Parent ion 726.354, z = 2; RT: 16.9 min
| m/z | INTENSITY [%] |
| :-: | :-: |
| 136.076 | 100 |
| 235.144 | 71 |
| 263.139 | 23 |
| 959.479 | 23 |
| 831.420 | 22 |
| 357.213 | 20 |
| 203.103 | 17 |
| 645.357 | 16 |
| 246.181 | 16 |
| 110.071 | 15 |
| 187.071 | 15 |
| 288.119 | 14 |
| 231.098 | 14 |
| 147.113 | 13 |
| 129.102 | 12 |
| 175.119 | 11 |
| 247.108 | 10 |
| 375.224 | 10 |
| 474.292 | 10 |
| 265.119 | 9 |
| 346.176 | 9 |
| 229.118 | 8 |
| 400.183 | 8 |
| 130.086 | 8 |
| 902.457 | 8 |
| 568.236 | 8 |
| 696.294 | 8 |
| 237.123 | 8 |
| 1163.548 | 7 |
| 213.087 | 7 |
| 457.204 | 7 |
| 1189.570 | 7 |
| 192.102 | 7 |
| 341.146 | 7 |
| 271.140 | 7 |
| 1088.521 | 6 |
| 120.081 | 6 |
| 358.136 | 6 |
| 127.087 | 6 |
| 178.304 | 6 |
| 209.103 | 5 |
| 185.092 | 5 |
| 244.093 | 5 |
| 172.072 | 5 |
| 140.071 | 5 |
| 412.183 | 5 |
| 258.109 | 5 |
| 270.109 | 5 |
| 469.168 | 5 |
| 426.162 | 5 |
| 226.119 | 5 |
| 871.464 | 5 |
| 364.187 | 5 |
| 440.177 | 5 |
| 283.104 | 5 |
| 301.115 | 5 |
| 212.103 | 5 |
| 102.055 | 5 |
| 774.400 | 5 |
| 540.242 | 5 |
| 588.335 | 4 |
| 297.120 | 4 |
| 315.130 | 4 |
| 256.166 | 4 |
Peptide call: VYTEGAGEGNVEVK [firm, 99%]
PTMs: none | Elemental formula: C62H98N16O24 | Calculated monoisotopic mass: 1450.6940 Da | Backbone bonds with an ion: 12 of 13 | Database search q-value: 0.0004 | From protein: Calponin-homology (CH) domain-containing protein (O3P69_012876, A0AAW0TUK1) | Taxon: Scylla paramamosain
Assignments: {"immonium E": 102.055, "y1-H2O": 129.102, "y1-NH3": 130.086, "immonium Y": 136.076, "y1": 147.113, "int(GN)": 172.072, "int(EG)": 187.071, "int(TE-CO)": 203.103, "int(TE-H2O)": 213.087, "int(VE)": 229.118, "int(TE)": 231.098, "a2": 235.144, "int(YT-CO)": 237.123, "int(GEG)": 244.093, "y2": 246.181, "int(YT-H2O)": 247.108, "int(EGA)": 258.109, "b2": 263.139, "int(YT)": 265.119, "int(TEG-H2O)": 270.109, "int(GNV)": 271.140, "int(EGN-H2O)": 283.104, "int(TEG)": 288.119, "int(EGN)": 301.115, "int(EGAG)": 315.130, "b3-H2O": 346.176, "y3-H2O": 357.213, "int(GEGN)": 358.136, "b3": 364.187, "y3": 375.224, "int(EGNV)": 400.183, "y4": 474.292, "y5": 588.335, "y6": 645.357, "y7": 774.400, "y8": 831.420, "y9": 902.457, "y10": 959.479, "y11": 1088.521, "y12": 1189.570}

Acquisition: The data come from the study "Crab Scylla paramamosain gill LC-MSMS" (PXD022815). This one is from Scylla paramamosain. The digestion used trypsin. Peptides were fragmented with HCD and the spectra were recorded on Orbitrap Fusion Lumos.